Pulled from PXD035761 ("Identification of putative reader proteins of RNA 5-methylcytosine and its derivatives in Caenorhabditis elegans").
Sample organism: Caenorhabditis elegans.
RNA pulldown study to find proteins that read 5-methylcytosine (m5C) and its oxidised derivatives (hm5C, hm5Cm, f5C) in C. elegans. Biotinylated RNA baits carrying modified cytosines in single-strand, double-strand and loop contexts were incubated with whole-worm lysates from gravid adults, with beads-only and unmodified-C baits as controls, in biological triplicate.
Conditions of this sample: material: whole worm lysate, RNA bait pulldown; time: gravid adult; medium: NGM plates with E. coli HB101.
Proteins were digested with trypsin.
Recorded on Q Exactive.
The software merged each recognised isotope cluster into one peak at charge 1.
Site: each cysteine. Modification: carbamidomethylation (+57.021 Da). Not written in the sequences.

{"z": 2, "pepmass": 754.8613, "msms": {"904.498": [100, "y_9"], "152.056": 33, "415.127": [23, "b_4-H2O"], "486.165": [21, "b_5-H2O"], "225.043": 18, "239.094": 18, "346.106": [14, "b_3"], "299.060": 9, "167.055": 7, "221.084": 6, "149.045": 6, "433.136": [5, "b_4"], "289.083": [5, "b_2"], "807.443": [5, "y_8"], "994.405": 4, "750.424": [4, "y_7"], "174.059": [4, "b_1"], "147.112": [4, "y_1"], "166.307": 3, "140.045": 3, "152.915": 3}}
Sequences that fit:
- (+42.01)-MDGSATPGPGQAHLK [confident]
PTMs: acetylation on the N-terminus; Chemical formula: C63H101N19O22S; Monoisotopic mass: 1507.7089 Da; Mass error: -0.6 ppm; Share of listed intensity explained: 62%; Backbone bonds with an ion: 8 of 14; Species: Caenorhabditis elegans; Precursor neutral mass: 1507.708 Da; Order not fixed by the main ion series: A5-T6, P9-L14